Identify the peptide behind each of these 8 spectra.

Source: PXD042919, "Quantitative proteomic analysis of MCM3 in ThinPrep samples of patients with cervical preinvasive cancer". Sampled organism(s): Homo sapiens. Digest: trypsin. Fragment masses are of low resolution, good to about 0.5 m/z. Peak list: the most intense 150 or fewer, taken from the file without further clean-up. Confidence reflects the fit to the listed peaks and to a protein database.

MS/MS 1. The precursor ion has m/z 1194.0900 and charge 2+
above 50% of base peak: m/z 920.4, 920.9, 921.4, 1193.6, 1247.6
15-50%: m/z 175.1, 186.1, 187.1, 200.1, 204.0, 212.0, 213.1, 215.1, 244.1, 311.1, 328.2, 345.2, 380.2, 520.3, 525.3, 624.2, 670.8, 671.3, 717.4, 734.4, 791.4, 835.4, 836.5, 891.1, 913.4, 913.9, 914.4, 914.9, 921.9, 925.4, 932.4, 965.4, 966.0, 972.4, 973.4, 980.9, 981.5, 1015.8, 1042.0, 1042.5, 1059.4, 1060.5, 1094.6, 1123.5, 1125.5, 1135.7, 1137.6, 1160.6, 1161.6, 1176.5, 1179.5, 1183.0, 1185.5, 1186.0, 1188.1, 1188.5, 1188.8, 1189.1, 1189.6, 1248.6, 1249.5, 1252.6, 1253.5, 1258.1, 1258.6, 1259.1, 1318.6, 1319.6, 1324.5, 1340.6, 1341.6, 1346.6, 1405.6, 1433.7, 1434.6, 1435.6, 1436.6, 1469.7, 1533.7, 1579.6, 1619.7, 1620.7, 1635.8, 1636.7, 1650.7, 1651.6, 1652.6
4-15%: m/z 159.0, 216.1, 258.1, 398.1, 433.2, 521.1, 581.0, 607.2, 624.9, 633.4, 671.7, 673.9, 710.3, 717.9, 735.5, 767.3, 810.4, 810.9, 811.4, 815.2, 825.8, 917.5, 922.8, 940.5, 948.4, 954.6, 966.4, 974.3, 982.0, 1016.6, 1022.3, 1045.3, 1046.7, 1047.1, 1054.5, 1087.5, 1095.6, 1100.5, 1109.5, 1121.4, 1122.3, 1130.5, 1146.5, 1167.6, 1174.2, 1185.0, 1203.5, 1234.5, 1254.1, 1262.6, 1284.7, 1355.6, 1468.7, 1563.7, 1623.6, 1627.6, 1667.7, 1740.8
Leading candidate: AQYEDIAQKSKAEAESLYQSK 0.90
Elemental formula: C103H163N27O38
Species: Homo sapiens
Assigned peaks: 1340.6 (y12) | 1253.5 (y11) | 1186.0 (precursor-NH3(2+)) | 1125.5 (y10) | 1533.7 (b14) | 345.2 (b3-H2O or y3-NH3) | 200.1 (b2) | 1341.6 (y12 13C) | 525.3 (y4) | 925.4 (y8) | 791.4 (b7) | 1469.7 (y13 13C) | 1468.7 (y13) | 1054.5 (y9) | 607.2 (b5) | 1667.7 (y15) | 1262.6 (b11) | 1185.0 (precursor-H2O(2+))

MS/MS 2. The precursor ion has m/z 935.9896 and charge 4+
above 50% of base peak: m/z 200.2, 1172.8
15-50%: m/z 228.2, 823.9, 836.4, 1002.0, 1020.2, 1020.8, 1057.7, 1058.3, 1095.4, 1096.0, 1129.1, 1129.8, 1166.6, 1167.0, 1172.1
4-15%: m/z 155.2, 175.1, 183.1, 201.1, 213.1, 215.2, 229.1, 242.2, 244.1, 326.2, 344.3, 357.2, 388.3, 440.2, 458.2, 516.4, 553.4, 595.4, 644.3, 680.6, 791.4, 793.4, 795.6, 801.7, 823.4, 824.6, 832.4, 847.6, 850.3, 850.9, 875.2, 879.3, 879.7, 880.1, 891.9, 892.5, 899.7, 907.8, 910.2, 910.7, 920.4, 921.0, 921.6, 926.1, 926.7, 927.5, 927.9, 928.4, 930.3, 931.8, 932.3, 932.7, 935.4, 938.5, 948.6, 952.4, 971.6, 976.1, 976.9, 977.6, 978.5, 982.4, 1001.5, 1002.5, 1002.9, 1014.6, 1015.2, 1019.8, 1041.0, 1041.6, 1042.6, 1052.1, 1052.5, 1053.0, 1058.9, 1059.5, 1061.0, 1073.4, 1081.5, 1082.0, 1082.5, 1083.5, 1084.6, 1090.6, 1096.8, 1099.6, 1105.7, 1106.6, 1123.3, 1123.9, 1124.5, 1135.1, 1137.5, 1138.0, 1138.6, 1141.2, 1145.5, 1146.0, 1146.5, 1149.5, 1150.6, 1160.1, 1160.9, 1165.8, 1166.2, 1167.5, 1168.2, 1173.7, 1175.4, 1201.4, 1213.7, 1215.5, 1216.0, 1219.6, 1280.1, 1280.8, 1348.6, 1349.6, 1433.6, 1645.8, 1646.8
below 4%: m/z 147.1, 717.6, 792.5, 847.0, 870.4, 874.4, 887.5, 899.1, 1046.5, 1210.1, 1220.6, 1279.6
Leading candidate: NIETIINTFHQYSVKLGHPDTLNQGEFKELVR 0.99
Elemental formula: C168H262N46O51
Species: Homo sapiens
Assigned peaks: 200.2 (a2) | 1172.1 (y30(3+)) | 1057.7 (y27(3+)) | 1129.1 (y29(3+)) | 228.2 (b2) | 1166.6 (b10-NH3) | 1095.4 (y28(3+)) | 1020.2 (y26(3+)) | 823.9 (y14(2+)) | 931.8 (precursor-H2O(4+)) | 1082.0 (y19-H2O(2+) or y19-NH3(2+)) | 553.4 (b5-H2O or y9(2+)) | 977.6 (y8) | 357.2 (b3) | 458.2 (b4) | 440.2 (b4-H2O) | 899.7 (b8) | 1645.8 (y14) | 1646.8 (y14 13C) | 1090.6 (y19(2+)) | 1105.7 (y9) | 516.4 (y4) | 1219.6 (y10) | 175.1 (y1) | 978.5 (y8 13C) | 1433.6 (y12) | 1106.6 (y9 13C) | 791.4 (y6) | 644.3 (y5) | 1046.5 (b9) | 1220.6 (y10 13C)

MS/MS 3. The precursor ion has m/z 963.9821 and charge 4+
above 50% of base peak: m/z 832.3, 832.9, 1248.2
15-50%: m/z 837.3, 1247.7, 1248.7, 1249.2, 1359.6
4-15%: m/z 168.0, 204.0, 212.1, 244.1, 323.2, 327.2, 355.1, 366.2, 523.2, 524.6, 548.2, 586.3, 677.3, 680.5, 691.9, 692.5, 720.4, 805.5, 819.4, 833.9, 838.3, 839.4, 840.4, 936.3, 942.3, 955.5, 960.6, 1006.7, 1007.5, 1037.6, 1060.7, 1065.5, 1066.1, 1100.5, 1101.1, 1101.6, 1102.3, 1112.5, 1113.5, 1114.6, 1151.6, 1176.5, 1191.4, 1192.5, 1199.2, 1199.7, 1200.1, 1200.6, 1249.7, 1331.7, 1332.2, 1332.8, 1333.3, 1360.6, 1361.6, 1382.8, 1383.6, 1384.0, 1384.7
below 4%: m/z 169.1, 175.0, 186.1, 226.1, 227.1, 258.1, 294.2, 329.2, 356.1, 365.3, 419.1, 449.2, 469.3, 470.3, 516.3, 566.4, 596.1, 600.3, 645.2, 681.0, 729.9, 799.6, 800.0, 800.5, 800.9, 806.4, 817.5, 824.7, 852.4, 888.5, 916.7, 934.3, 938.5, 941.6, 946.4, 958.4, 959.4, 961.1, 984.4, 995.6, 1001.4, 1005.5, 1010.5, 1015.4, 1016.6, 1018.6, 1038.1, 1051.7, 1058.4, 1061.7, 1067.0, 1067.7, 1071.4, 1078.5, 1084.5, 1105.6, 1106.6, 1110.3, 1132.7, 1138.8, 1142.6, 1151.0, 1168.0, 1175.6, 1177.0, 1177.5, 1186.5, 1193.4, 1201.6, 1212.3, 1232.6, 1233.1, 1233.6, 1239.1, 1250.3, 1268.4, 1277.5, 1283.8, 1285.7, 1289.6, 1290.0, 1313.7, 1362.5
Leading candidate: KC[Carbamidomethyl]C[Carbamidomethyl]VEC[Carbamidomethyl]PPC[Carbamidomethyl]PAPPVAGPSVFLFPPKPKDTLMISR 0.98
Elemental formula: C172H274N44O46S5
Species: Homo sapiens
Assigned peaks: 832.3 (y23(3+)) | 1247.7 (y23(2+)) | 1359.6 (b11) | 837.3 (b6) | 1360.6 (b11 13C) | 1382.8 (y12) | 1199.7 (y22(2+)) | 691.9 (y18(3+) or y12(2+)) | 1191.4 (b9) | 1333.3 (b24(2+)) | 1332.2 (y25(2+)) | 1192.5 (b9 13C) | 1065.5 (y19(2+)) | 838.3 (b6 13C) | 1060.7 (y9) | 1383.6 (y12 13C) | 677.3 (b5) | 720.4 (y6) | 548.2 (b4) | 449.2 (b3) | 1285.7 (y11) | 1061.7 (y9 13C) | 934.3 (b7)

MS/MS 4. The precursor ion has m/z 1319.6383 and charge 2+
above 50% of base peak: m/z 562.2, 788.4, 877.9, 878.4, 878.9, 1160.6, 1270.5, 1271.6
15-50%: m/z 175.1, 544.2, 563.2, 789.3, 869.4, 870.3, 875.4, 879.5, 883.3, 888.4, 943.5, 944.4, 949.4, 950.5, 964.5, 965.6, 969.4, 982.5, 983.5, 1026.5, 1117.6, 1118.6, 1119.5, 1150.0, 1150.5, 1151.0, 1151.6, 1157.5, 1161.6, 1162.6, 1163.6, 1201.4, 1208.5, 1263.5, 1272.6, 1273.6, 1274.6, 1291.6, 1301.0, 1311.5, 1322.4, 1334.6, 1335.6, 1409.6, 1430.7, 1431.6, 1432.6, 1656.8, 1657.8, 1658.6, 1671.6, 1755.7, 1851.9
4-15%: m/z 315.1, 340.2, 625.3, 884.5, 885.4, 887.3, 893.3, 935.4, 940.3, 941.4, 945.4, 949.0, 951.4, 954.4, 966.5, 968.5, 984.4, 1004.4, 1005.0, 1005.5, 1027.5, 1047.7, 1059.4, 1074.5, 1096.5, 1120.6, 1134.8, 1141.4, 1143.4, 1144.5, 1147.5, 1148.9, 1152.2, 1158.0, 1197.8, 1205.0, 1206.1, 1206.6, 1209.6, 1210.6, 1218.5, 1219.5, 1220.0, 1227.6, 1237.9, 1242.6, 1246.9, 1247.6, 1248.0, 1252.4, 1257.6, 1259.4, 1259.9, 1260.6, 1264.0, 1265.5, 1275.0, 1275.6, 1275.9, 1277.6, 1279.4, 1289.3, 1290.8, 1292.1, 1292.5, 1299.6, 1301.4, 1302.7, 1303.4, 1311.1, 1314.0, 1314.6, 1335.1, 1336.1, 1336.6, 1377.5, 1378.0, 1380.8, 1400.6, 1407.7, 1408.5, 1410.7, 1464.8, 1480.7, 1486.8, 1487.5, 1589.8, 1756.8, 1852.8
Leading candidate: IPEPGC[Carbamidomethyl]TKVPEPGC[Carbamidomethyl]TKVPEPGC[Carbamidomethyl]TK 0.90
Elemental formula: C112H184N30O37S3
Species: Homo sapiens
Assigned peaks: 878.4 (y16(2+)) | 562.2 (y5) | 788.4 (y7) | 1150.5 (y21(2+)) | 982.5 (b9) | 1311.5 (precursor-NH3(2+)) | 789.3 (y7 13C) | 563.2 (y5 13C) | 964.5 (b9-H2O) | 544.2 (y5-H2O) | 1656.8 (y15) | 1430.7 (y13) | 1208.5 (b11) | 883.3 (b8) | 983.5 (b9 13C) | 1755.7 (y16) | 954.4 (a9) | 1209.6 (b11 13C) | 1756.8 (y16 13C) | 884.5 (b8 13C) | 887.3 (y8) | 340.2 (b3)

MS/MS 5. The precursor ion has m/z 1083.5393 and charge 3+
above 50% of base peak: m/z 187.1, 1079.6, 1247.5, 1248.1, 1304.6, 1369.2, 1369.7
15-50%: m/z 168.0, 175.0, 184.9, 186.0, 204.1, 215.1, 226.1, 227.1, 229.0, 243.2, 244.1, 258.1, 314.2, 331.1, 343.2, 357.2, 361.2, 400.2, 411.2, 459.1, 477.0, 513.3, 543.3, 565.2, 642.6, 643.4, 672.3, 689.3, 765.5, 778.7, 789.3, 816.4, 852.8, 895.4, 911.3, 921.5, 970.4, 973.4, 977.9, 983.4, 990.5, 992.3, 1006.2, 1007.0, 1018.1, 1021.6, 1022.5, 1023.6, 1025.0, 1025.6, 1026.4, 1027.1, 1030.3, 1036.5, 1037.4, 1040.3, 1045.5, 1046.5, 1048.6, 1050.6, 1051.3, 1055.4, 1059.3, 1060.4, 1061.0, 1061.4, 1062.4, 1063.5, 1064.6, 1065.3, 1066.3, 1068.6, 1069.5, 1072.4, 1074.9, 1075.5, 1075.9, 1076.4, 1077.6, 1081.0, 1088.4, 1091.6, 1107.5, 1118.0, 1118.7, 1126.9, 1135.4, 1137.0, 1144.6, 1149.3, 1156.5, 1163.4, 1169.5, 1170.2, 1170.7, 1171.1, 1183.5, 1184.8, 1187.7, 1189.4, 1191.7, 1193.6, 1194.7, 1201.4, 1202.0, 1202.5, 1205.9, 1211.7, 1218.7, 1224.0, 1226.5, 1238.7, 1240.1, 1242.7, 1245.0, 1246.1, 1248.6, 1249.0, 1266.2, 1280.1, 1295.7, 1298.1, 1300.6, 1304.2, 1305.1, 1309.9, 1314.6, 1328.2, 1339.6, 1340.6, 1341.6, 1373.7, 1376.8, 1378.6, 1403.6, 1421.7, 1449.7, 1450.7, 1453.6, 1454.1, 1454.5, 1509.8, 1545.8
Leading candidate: TLQGLEIELQSQLSMKAGLENTVAETEC[Carbamidomethyl]R 0.99
Elemental formula: C135H230N38O50S2
Species: Homo sapiens
Assigned peaks: 1079.6 (y9) | 187.1 (a2) | 1369.2 (y24(2+)) | 1247.5 (y22(2+)) | 215.1 (b2) | 1304.2 (y23(2+)) | 1454.1 (y26(2+)) | 1449.7 (y13) | 1183.5 (y21(2+)) | 765.5 (y6) | 1378.6 (y12) | 400.2 (b4) | 1450.7 (y13 13C) | 1126.9 (y20(2+)) | 1340.6 (b12) | 1341.6 (b12 13C) | 513.3 (b5) | 1242.7 (b23(2+)) | 642.6 (b6) | 789.3 (y14(2+) or y21(3+)) | 175.0 (y1) | 343.2 (b3) | 565.2 (y4)

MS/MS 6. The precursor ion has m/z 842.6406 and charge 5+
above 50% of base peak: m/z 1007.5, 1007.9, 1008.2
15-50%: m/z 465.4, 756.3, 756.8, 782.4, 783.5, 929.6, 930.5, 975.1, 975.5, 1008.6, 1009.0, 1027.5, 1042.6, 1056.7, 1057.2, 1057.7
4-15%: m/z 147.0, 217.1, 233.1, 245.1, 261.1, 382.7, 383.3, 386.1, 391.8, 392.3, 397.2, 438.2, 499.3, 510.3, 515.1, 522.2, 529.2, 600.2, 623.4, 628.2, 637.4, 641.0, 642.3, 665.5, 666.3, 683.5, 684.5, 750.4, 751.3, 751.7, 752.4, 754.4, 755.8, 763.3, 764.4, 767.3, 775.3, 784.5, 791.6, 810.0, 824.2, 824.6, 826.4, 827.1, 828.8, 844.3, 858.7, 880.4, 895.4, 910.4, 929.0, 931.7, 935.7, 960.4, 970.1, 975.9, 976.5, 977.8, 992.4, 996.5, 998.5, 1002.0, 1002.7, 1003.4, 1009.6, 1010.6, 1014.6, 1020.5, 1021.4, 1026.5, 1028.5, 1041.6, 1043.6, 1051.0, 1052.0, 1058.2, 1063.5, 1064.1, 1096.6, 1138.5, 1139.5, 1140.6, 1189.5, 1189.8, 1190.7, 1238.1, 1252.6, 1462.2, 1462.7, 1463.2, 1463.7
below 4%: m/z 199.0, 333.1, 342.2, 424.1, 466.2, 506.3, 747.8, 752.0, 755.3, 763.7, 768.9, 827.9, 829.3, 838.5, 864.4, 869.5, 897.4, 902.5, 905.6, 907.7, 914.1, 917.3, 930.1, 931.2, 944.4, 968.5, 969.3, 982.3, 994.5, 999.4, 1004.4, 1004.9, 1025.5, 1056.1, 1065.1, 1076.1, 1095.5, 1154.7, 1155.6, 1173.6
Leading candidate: RTVAAPSVFIFPPSDEQLKSGTASVVC[Carbamidomethyl]LLNNFYPREAK 0.90
Elemental formula: C190H298N50O56S
Species: Homo sapiens
Assigned peaks: 1007.9 (y27(3+)) | 929.6 (b9) | 782.4 (b8) | 1056.7 (y28(3+)) | 1042.6 (b10 or b19(2+)) | 465.4 (b9(2+)) | 975.5 (y26(3+)) | 783.5 (b8 13C) | 600.2 (y5) | 683.5 (b7) | 499.3 (b5) | 391.8 (b8(2+)) | 665.5 (b7-H2O) | 1138.5 (y9) | 1139.5 (y9 13C) | 684.5 (b7 13C) | 1063.5 (y19(2+)) | 666.3 (b7-H2O 13C) | 1189.8 (b11)

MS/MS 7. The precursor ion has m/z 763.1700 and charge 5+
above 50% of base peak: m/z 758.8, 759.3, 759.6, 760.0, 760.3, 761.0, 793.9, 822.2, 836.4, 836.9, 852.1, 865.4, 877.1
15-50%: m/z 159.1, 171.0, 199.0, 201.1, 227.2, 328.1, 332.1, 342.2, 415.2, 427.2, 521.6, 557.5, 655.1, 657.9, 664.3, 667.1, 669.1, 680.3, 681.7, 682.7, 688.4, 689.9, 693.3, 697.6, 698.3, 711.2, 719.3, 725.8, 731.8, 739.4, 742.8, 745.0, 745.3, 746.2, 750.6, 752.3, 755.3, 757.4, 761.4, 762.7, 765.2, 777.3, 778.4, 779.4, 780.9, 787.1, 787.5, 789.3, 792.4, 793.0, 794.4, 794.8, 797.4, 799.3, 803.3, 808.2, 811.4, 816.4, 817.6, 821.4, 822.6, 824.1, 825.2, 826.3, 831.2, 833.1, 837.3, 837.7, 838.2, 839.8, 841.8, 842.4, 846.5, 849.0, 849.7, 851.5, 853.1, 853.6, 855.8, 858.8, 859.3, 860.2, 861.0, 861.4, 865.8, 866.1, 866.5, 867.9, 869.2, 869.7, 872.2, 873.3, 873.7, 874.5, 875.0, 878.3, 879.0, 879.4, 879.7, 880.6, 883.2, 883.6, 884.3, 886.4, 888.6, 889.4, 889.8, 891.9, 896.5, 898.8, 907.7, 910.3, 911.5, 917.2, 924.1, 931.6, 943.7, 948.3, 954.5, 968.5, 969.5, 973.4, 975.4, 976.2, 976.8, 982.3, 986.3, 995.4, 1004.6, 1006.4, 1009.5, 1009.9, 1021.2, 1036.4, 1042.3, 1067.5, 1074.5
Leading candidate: TPEVTC[Carbamidomethyl]VVVDVSHEDPEVQFKWYVDGVEVHNAK 0.99
Elemental formula: C170H255N43O55S
Species: Homo sapiens
Assigned peaks: 759.6 (precursor-H2O(5+)) | 968.5 (y9) | 199.0 (b2) | 171.0 (a2) | 1067.5 (y10) | 969.5 (y9 13C) | 697.6 (y6) | 883.2 (b16(2+)) | 688.4 (b6) | 332.1 (y3) | 159.1 (immonium W) | 427.2 (b4) | 853.6 (y8) | 886.4 (b8) | 328.1 (b3) | 787.5 (b7)

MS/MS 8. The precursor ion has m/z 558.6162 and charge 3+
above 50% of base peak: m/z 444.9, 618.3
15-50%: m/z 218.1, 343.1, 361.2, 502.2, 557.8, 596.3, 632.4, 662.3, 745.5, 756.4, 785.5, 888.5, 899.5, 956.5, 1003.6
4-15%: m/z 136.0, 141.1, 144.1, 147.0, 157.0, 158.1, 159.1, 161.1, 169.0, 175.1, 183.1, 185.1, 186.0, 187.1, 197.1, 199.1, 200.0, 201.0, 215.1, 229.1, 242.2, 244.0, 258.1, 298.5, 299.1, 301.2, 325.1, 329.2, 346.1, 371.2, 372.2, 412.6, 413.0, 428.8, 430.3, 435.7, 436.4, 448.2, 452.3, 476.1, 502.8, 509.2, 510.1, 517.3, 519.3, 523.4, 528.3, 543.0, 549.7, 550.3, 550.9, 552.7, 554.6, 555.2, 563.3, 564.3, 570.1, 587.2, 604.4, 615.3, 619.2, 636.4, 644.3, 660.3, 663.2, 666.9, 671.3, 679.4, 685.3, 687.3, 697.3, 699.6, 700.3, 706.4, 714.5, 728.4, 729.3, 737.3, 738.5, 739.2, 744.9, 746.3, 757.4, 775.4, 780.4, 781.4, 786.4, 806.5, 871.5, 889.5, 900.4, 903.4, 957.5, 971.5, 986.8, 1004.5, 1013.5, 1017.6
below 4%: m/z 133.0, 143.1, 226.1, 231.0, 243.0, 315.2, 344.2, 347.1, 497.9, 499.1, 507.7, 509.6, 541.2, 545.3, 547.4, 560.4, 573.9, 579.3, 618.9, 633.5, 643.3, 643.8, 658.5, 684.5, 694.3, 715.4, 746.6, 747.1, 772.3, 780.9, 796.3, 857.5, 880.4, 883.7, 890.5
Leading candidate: NADQVEKNIVDTEAK 0.99
Elemental formula: C69H116N20O28
Species: Homo sapiens
Assigned peaks: 444.9 (y8(2+)) | 218.1 (y2) | 899.5 (b8) | 662.3 (y6) | 785.5 (b7) | 158.1 (a2) | 528.3 (b5) | 563.3 (y5) | 744.9 (y13(2+)) | 147.0 (y1) | 329.2 (y3-H2O or b6(2+)) | 448.2 (y4) | 186.0 (b2) | 663.2 (y6 13C) | 509.2 (y9(2+)) | 900.4 (b8 13C) | 786.4 (b7 13C) | 775.4 (y7) | 564.3 (y5 13C) | 1017.6 (y9) | 301.2 (b3)